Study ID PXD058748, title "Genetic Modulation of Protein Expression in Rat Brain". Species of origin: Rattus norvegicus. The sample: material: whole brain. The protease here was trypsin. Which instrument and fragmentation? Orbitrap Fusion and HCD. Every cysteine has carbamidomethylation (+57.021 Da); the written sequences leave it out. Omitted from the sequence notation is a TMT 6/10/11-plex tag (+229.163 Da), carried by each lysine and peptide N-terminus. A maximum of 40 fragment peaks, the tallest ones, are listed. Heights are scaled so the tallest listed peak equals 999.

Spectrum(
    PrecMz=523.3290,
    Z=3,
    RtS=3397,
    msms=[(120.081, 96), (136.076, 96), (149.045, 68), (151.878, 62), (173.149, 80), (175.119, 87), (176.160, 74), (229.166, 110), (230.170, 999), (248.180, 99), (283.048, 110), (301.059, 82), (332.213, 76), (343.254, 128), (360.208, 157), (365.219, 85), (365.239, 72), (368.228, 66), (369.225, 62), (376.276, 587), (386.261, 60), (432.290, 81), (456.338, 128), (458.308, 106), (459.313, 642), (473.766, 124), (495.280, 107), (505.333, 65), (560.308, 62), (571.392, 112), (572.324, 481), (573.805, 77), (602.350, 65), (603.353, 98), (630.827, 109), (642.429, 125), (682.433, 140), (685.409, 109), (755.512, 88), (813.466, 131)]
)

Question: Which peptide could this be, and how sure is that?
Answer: LNDIQLALVIAR - 99%

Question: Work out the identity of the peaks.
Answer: y1 at 175.119, tag ion at 230.170, b1 at 343.254, y4 at 458.308, y5 at 571.392, b3 at 572.324, y6 at 642.429, b4 at 685.409, y7 at 755.512, b5 at 813.466

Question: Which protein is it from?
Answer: DmX-like protein 1 (Dmxl1, A0A8I5ZU67), residues 1718 to 1729.

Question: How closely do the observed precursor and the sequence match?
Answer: Taking 523.3293 as the calculated m/z, the error equals -0.5 ppm.

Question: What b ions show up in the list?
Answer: b1, b3, b4 and b5.

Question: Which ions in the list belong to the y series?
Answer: y1, y4, y5, y6 and y7.